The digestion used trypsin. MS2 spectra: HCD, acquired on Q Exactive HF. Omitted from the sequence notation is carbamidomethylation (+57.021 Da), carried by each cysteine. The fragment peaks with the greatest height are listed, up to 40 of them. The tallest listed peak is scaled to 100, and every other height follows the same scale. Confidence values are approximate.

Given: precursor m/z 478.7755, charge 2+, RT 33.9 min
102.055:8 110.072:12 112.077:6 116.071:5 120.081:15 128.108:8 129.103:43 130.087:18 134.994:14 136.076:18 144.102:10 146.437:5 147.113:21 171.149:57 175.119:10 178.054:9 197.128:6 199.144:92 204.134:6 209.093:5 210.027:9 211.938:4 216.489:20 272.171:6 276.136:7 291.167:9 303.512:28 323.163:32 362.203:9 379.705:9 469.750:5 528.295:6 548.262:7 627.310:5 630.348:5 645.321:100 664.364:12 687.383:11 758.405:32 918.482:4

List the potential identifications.
VVIPADASGK - 0.99

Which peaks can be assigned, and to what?
129.103: y(1)-18; 130.087: y(1)-17; 147.113: y(1); 171.149: a(2); 199.144: b(2); 204.134: y(2); 291.167: y(3); 323.163: y(7)^2; 362.203: y(4); 379.705: y(8)^2; 548.262: y(6); 627.310: y(7)-18; 645.321: y(7); 758.405: y(8)